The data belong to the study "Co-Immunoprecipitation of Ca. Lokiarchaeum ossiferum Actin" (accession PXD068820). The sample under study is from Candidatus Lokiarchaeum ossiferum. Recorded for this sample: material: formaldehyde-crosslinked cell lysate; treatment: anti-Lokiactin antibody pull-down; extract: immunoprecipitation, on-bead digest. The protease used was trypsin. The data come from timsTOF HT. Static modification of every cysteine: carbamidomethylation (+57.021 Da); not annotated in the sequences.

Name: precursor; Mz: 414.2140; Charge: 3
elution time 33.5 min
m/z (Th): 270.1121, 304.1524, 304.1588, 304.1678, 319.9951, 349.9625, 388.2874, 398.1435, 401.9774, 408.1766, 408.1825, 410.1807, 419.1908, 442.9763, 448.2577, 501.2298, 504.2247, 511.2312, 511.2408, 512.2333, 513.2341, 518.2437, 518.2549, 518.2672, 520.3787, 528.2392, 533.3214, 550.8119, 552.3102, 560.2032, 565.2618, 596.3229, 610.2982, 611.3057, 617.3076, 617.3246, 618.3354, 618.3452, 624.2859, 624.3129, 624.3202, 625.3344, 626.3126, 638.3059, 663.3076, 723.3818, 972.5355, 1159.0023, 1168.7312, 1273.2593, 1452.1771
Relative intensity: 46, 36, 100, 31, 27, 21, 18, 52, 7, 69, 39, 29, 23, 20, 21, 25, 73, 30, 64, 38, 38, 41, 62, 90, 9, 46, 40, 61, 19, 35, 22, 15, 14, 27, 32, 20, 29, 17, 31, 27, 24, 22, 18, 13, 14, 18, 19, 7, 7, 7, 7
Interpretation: MHEILVVDER
Assignment confidence: secure
PTMs: none
Molecular formula: C53H89N15O17S
Calculated monoisotopic mass: 1239.6282 Da
Share of listed intensity explained: 24%
Backbone bonds with an ion: 7 of 9
Precursor neutral mass: 1239.620 Da
Annotated peaks: y2 at 304.16, y3 at 419.19, y4 at 518.25, y5 at 617.32, y8 at 972.54, b3 at 398.14, b4 at 511.23, b5 at 624.32, b6 at 723.38, y4-NH3 at 501.23, a5 at 596.32